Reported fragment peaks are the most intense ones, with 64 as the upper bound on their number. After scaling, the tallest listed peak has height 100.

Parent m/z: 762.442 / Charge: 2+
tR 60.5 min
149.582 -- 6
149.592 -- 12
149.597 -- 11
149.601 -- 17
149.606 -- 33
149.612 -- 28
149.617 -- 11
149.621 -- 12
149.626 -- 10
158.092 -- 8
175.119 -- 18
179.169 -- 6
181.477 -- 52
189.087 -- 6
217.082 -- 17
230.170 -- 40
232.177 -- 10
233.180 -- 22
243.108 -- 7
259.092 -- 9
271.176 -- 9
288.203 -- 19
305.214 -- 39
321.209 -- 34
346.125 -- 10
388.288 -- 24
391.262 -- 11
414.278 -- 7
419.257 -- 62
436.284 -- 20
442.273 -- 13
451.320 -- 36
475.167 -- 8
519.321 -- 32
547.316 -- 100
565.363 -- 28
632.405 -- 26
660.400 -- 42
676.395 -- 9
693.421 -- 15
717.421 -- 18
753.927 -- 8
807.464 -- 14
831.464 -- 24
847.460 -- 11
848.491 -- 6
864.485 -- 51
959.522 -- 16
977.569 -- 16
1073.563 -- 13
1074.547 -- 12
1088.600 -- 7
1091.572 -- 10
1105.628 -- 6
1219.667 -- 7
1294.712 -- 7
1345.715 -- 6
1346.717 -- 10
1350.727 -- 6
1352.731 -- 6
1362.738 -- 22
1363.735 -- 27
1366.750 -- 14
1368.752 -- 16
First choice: [TMTpro]-NQIGNQNK[TMTpro] (very strong)
Mods: a TMTpro tag on the N-terminus and a TMTpro tag on K8
Formula: C52[13C]14H112N16[15N]4O20
Calculated mass: 1522.8713 Da
Bond coverage: 7 of 7
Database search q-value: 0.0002
Measured neutral mass: 1522.869 Da
Residues whose order the peaks leave open: none
Peak labels: 243.11: internal NQ, 305.21: tag ion, 391.26: a1, 419.26: b1, 451.32: y1, 519.32: a2, 547.32: b2, 565.36: y2, 632.41: a3, 660.40: b3, 676.40: y3-NH3, 693.42: y3, 717.42: b4, 753.93: precursor-NH3²⁺, 807.46: y4, 831.46: b5, 847.46: y5-NH3, 864.49: y5, 959.52: b6, 977.57: y6, 1073.56: b7, 1088.60: y7-NH3, 1105.63: y7

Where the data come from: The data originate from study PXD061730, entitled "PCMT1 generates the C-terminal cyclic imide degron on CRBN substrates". The study's record names Homo sapiens and Mus musculus. Sample details: run type: fraction series; material: hippocampus; tmt channels: wild type and Crbn knockout mice (4 each); fraction: 10. Proteolysis was carried out with trypsin. Instrument used: Orbitrap Eclipse. Fragmentation used: HCD.